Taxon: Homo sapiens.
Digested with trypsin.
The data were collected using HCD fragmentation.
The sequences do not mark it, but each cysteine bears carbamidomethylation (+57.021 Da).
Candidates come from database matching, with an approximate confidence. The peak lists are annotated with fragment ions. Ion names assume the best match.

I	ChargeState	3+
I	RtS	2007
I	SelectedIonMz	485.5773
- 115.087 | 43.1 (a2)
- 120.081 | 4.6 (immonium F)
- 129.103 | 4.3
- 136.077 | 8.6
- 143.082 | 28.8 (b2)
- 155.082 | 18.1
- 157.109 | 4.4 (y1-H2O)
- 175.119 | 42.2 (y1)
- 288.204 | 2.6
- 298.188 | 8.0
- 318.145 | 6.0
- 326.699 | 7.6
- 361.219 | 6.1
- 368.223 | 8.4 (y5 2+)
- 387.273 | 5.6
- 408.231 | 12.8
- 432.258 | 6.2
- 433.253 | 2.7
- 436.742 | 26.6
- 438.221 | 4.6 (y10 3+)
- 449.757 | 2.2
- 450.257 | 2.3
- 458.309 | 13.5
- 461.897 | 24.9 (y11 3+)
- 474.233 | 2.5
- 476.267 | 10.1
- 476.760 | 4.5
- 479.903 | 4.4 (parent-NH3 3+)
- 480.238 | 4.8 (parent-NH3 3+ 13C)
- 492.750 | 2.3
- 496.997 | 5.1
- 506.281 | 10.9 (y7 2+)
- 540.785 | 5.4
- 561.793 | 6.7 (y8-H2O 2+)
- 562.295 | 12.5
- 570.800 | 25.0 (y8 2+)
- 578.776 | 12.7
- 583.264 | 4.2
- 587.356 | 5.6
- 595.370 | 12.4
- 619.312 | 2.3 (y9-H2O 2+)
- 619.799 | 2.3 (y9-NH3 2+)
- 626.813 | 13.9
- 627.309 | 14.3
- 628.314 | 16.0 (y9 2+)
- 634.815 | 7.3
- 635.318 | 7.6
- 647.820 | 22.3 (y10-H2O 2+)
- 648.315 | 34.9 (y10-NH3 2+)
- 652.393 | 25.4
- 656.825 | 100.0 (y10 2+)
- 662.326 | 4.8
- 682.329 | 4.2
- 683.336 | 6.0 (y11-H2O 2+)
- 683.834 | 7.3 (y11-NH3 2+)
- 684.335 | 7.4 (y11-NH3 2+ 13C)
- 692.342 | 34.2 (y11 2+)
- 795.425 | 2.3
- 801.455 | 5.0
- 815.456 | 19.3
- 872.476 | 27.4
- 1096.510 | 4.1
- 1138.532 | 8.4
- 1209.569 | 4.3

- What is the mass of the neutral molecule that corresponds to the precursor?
  1453.710 Da, which is the difference m/z − 1.00728 multiplied by 3.

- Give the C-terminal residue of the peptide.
  Arginine, symbol R.

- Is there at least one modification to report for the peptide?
  No, none.

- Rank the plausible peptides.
  AAGDEFETRFRR - 0.99